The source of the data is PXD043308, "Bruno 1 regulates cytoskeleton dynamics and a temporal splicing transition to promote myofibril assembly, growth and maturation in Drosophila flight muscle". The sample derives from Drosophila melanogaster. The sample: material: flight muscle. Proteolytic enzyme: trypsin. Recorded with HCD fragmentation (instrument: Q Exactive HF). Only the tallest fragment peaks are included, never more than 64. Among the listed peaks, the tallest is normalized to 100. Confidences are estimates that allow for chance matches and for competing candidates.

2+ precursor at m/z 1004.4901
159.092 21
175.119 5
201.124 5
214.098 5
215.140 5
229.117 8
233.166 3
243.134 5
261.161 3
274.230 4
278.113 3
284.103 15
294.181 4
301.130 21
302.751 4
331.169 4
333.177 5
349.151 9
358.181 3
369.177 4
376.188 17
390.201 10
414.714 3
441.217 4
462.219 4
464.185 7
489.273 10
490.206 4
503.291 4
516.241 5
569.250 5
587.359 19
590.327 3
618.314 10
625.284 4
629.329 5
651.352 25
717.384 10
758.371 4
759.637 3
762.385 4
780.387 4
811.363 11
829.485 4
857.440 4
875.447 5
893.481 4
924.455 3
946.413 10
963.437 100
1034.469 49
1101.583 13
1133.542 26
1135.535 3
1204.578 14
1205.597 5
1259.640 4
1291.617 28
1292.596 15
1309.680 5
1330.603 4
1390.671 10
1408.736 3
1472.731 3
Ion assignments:
y(1) +R	175.119
y(4) +C[+57.0215]YA	569.250
y(8)	963.437
y(9) +A	1034.469
y(10) +V	1133.542
y(11) +A	1204.578
y(12) +S	1291.617
y(13) +V	1390.671
b(2) +DL	229.117
b(3) +F	376.188
b(4) +L	489.273
b(5) +E	618.314
b(6) +V	717.384
b(8) +SA	875.447
y(8)-NH3	946.413
b(3)-H2O	358.181
b(8)-H2O	857.440
a(2)	201.124
int. LE-CO	215.140
int. LF-CO	233.166
int. LE	243.134
int. LF	261.161
int. FLE	390.201
Likeliest peptide: DLFLEVSAVAPPAEC[+57.0215]YAR, probability 0.90
Modifications: carbamidomethylation on C15
Monoisotopic mass: 2006.9772 Da
Precursor error: -5.7 ppm
Explained intensity: 55%
Backbone bonds with an ion: 11 of 17
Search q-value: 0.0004
Observed mass: 2006.966 Da
Stretches of unproven order: D1-L2, P11-E14, C15-A17